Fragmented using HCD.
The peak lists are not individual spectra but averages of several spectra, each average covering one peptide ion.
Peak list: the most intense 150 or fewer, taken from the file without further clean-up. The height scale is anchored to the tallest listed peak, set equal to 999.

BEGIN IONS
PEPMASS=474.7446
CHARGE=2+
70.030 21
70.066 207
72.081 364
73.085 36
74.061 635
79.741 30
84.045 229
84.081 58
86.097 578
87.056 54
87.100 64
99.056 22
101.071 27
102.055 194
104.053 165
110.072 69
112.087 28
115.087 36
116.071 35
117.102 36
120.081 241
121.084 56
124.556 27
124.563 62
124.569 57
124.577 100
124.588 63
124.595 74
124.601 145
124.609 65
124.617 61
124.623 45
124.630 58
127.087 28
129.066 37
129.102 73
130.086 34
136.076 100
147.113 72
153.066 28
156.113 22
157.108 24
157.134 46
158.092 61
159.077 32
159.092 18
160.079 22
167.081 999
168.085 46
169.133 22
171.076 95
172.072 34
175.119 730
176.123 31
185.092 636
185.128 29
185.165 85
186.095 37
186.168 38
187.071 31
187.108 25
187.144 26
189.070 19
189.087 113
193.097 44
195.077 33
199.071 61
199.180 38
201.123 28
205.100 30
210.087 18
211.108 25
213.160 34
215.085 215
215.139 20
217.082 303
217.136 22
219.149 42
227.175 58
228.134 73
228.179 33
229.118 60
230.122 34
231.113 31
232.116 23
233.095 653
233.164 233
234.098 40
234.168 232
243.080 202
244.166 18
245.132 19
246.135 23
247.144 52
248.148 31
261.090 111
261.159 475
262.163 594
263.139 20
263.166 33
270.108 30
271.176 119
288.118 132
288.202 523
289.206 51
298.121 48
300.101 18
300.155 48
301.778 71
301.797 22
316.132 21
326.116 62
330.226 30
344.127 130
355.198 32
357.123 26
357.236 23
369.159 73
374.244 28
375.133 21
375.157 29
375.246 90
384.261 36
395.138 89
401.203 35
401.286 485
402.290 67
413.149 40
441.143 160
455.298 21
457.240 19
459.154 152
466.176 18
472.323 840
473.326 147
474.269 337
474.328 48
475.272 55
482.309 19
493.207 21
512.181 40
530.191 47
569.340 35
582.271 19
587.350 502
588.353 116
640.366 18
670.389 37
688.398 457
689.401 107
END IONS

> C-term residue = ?
R, that is, arginine.

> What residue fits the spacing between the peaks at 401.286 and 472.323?
Spacing 71.037 -> alanine (A), residue mass 71.037.

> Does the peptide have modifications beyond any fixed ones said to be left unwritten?
Nope.

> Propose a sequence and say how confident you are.
EMTDALLR
Confidence in the match: 99%

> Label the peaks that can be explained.
y1 = 175.119, y2 = 288.202, y3 = 401.286, y4 = 472.323, y5 = 587.350, y6 = 688.398, b2 = 261.090, y1-H2O = 157.108, y1-NH3 = 158.092, y2-NH3 = 271.176, y3-NH3 = 384.261, y4-NH3 = 455.298, y5-H2O = 569.340, y6-H2O = 670.389, b2-H2O = 243.080, b3-H2O = 344.127, b4-H2O = 459.154, b5-H2O = 530.191, a1 = 102.055, a2 = 233.095, internal-AL-CO = 157.134, internal-DA-CO = 159.077, internal-AL = 185.128, internal-DA = 187.071, internal-TD-CO = 189.087, internal-TD-H2O = 199.071, internal-LL-CO = 199.180, internal-TD = 217.082, internal-LL = 227.175, internal-TDA-H2O = 270.108, internal-TDA = 288.118, internal-DAL = 300.155, internal-TDAL = 401.203, imm(T) = 74.061, imm(E-H2O) = 84.045, imm(L/I) = 86.097, imm(M) = 104.053, imm(R-NH3) = 112.087, imm(L/I)+i = 87.100, y1+i = 176.123, a2+i = 234.098, y2+i = 289.206, y3+i = 402.290, y4+i = 473.326, y4+2i = 474.328, y5+i = 588.353, y6+i = 689.401

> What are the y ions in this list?
y1, y2, y3, y4, y5 and y6.

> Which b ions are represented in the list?
b2.

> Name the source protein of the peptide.
Phospho-2-dehydro-3-deoxyheptonate aldolase, Tyr-sensitive (aroF, P00888), residues 334 to 341.